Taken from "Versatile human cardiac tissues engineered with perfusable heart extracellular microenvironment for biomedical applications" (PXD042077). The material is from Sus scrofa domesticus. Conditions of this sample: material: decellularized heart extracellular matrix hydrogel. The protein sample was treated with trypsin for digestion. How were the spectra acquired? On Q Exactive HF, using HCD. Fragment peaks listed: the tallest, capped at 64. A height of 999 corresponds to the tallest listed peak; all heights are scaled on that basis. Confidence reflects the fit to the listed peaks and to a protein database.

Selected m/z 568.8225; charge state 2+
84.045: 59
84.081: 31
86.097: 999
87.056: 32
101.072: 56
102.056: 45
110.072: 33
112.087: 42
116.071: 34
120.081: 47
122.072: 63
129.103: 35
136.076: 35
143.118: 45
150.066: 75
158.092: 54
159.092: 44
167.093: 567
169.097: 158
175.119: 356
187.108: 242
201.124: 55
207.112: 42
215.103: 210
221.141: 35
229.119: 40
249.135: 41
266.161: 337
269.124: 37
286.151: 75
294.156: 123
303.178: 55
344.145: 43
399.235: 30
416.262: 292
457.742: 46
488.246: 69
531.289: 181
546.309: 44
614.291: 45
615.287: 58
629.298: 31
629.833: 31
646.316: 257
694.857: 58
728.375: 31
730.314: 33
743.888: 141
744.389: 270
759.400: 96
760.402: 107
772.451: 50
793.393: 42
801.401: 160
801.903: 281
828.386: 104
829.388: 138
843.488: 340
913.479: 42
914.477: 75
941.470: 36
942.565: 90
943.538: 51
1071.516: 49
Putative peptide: [+57.0215]-HVAGLWAGLR
How sure: low
Also possible: H[+57.0215]VAGLWAGLR, low
Assigned peaks (first sequence):
immonium L/I: 86.097
immonium H: 110.072
immonium R-NH3: 112.087
y1-NH3: 158.092
immonium W: 159.092
a1: 167.093
y1: 175.119
a2: 266.161
b2: 294.156
y4-NH3: 399.235
y4: 416.262
y7: 772.451
y8: 843.488
y9: 942.565